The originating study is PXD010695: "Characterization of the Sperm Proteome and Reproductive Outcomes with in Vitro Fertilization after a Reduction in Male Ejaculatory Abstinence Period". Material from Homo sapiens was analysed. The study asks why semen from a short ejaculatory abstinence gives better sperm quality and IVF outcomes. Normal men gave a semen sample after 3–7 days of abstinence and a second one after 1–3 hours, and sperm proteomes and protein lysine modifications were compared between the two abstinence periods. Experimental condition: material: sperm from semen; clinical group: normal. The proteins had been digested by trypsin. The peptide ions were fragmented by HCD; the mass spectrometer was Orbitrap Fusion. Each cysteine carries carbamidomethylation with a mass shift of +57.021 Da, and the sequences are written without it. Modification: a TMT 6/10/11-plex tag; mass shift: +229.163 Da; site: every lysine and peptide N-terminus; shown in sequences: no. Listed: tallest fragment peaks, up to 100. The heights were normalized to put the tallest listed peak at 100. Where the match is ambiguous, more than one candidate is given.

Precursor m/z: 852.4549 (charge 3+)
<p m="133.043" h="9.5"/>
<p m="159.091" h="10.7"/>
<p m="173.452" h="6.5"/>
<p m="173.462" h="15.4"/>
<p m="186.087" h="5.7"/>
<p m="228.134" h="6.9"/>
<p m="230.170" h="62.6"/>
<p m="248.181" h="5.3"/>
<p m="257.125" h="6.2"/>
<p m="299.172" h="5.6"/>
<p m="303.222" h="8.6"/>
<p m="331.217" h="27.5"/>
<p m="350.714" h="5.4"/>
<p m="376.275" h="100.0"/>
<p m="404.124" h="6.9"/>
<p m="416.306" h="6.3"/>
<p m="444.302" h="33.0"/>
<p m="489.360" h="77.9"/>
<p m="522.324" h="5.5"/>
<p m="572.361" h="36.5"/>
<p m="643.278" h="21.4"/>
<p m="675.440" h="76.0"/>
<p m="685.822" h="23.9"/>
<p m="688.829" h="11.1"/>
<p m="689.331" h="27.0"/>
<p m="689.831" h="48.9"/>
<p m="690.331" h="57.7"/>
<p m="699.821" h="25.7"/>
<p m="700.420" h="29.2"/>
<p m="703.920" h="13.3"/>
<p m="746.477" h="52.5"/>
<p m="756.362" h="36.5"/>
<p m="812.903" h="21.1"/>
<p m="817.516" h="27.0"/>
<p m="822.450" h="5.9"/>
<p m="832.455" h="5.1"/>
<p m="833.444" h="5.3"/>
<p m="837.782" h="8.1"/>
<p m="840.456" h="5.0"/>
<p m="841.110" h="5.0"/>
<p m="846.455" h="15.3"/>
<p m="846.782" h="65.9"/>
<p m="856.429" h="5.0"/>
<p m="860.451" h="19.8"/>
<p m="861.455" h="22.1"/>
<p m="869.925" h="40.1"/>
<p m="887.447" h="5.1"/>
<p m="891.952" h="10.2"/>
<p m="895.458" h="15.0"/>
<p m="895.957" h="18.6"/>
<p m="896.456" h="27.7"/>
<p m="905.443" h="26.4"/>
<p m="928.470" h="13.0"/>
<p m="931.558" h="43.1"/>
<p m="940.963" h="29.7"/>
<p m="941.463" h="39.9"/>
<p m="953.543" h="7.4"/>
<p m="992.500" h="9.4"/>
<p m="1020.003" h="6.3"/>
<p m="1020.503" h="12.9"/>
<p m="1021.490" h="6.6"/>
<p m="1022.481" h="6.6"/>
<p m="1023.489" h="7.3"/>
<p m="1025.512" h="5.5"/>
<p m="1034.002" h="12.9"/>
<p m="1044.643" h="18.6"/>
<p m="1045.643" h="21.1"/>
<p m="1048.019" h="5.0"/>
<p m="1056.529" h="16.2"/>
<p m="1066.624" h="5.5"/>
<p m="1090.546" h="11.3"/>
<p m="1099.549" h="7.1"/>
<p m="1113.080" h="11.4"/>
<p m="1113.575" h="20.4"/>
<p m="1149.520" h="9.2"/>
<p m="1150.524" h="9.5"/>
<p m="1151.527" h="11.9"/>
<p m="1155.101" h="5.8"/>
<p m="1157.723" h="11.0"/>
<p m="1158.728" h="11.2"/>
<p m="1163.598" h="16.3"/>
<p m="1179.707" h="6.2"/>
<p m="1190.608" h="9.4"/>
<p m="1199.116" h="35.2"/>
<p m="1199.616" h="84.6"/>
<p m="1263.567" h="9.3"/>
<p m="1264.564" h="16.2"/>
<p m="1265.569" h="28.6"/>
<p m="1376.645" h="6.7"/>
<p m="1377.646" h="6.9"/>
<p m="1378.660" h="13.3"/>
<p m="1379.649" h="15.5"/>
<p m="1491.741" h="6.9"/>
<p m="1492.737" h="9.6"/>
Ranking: no reliable match
Precursor neutral mass: 2554.343 Da